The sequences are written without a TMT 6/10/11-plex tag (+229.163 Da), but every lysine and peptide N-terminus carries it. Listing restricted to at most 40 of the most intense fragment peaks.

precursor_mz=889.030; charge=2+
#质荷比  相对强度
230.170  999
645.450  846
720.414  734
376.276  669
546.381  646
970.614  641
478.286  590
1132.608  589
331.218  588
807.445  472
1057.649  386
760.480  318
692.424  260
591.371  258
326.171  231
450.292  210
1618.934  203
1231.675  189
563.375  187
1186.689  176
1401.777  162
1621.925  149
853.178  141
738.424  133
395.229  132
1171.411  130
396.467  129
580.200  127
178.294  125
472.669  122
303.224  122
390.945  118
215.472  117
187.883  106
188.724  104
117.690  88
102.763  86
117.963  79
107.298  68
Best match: TFLESPLDVGIK
Probability: 0.99
Competing matches: none close
Chemical formula: C77[13C]8H139N15[15N]2O23; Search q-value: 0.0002; From protein: Rap guanine nucleotide exchange factor 6 (RAPGEF6, A0A8C0SGK1); Location: 449-460; Order not shown by the fragments: P6-L7, G10-I11
Assigned peaks: 230.170: whole tag; 303.224: a1; 326.171: internal-PLD; 331.218: b1; 376.276: y1; 450.292: a2; 478.286: b2; 546.381: y3; 563.375: a3; 591.371: b3; 645.450: y4; 720.414: b4; 760.480: y5; 807.445: b5; 970.614: y7; 1057.649: y8; 1132.608: b8; 1186.689: y9; 1231.675: b9; 1401.777: b11

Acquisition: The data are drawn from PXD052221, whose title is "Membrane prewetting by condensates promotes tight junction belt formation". The material is from Canis lupus familiaris. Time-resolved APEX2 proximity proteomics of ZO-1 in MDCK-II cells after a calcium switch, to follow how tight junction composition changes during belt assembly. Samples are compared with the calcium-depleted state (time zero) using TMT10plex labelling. Experimental condition: strain: MDCK-II. Peptides were produced with trypsin as the protease. For these measurements the instrument was Orbitrap Fusion Lumos.